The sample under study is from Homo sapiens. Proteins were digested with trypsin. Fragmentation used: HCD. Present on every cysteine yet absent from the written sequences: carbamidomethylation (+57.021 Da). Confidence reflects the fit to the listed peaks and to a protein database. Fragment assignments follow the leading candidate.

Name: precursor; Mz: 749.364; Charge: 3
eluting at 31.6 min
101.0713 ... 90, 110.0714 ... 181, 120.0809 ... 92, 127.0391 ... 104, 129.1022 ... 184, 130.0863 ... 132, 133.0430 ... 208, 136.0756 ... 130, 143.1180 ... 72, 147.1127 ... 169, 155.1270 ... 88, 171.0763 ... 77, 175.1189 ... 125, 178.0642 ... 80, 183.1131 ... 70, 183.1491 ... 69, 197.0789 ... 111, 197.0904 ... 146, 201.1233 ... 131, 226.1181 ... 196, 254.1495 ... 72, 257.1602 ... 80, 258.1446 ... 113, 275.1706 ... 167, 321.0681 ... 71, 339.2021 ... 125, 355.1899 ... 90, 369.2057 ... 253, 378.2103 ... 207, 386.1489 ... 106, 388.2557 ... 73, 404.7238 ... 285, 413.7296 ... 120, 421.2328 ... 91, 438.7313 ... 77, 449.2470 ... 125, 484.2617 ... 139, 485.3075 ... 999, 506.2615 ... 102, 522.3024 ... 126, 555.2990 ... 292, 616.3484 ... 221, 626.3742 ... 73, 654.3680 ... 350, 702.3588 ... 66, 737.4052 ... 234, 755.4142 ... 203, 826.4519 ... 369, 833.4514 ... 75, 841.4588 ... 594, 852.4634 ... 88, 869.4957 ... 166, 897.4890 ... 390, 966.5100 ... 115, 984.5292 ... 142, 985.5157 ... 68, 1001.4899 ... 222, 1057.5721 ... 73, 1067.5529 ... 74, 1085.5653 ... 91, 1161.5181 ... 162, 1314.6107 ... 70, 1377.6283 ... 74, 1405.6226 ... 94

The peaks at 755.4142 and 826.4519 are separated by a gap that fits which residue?
Peak-to-peak difference 71.0377; matches alanine (A), residue mass 71.0371.

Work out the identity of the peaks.
y1+ +K: 147.1127
y2+ +Q: 275.1706
y3+ +L: 388.2557
y4+ +P: 485.3075
y5+ +M: 616.3484
y7+ +PQ: 841.4588
y7++: 421.2328
y8+ +C: 1001.4899
y9+ +C: 1161.5181
b4+: 484.2617
b5+ +A: 555.2990
b6+ +V: 654.3680
b7+ +T: 755.4142
b7++: 378.2103
b8+ +A: 826.4519
b8++: 413.7296
b9+ +A: 897.4890
b9++: 449.2470
b10+ +S: 984.5292
b11+ +T: 1085.5653
b13+ +CC: 1405.6226
y1-H2O+: 129.1022
y1-NH3+: 130.0863
y2-H2O+: 257.1602
y2-NH3+: 258.1446
b7-H2O+: 737.4052
b7-H2O++: 369.2057
b8-H2O++: 404.7238
b10-H2O+: 966.5100
b11-H2O+: 1067.5529
a6+: 626.3742
a9+: 869.4957
a11+: 1057.5721
a13+: 1377.6283
int(VT-H2O): 183.1131
int(VT): 201.1233
int(PQ): 226.1181
int(CC): 321.0681
int(PLQ): 339.2021
int(CPQ): 386.1489
Imm-Q: 101.0713
Imm-C(cam): 133.0430

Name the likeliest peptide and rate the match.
{"RQAQAVTAASTCCPQMPLQK": 0.99}

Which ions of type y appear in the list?
y1, y2, y3, y4, y5, y7, y8 and y9.

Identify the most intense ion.
m/z 485.3075 is assigned as y4+, that is, the last 4 residues (PLQK), charge 1+.